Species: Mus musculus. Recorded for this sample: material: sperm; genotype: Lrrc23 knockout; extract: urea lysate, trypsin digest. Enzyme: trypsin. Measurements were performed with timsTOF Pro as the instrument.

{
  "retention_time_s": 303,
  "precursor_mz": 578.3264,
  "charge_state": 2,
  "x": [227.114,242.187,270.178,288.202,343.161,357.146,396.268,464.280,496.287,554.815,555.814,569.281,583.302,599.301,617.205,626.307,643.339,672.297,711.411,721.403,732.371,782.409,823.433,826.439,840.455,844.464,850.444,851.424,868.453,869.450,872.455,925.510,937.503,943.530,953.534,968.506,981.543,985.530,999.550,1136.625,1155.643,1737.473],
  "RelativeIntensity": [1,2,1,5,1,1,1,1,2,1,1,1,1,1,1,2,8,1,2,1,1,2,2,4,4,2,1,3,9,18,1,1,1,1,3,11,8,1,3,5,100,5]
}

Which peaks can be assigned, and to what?
y2 288.20
y5 643.34
y8 985.53
b2 270.18
b7 868.45
b8 981.54
y5-17 626.31
y6-17 782.41
y7-17 869.45
y8-17 968.51
b4-17 496.29
b6-18 721.40
b7-18 850.44
b7-17 851.42
a2 242.19
a7 840.46
a8 953.53
parent 1155.64

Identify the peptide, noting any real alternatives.
[+57.0215]-IVSRPEELR
Posterior probability: 85%

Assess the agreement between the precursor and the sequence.
A theoretical m/z of 578.3277 puts the error at -2.2 ppm.

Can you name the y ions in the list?
y2, y5 and y8.

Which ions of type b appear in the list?
b2, b7 and b8.

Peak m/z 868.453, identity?
The signal at m/z 868.453 is annotated b7: the first 7 residues (IVSRPEE), charge 1+.